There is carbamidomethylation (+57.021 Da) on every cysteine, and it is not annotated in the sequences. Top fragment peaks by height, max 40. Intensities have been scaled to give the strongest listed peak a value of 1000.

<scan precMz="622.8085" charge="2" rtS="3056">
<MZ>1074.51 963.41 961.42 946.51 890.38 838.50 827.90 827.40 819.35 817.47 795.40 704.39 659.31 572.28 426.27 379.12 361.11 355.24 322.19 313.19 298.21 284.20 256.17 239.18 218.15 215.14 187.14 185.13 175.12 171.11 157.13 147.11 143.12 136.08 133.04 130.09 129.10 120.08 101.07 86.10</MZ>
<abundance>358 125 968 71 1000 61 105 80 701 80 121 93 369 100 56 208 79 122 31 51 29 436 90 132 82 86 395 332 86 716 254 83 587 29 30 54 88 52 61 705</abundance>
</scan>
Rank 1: AVLAACSSYFR
Match probability: 99%
Modified residues: only the fixed ones | Theoretical neutral mass: 1243.6019 Da | Precursor mass error: +0.4 ppm | Intensity explained: 77% | Stretches of unproven order: A1-V2, S8-Y9
Fragment assignments:
imm L/I: 86.10
imm F: 120.08
imm C(cam): 133.04
imm Y: 136.08
a2: 143.12
int(LA-CO): 157.13
b2: 171.11
y1: 175.12
int(LA): 185.13
int(LAA): 256.17
b3: 284.20
y2: 322.19
b4: 355.24
b5: 426.27
y4: 572.28
y5: 659.31
y6: 819.35
y7: 890.38
y8: 961.42
y9: 1074.51

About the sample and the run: The sample was sourced from Homo sapiens. Digestion: trypsin. Fragmentation type: HCD.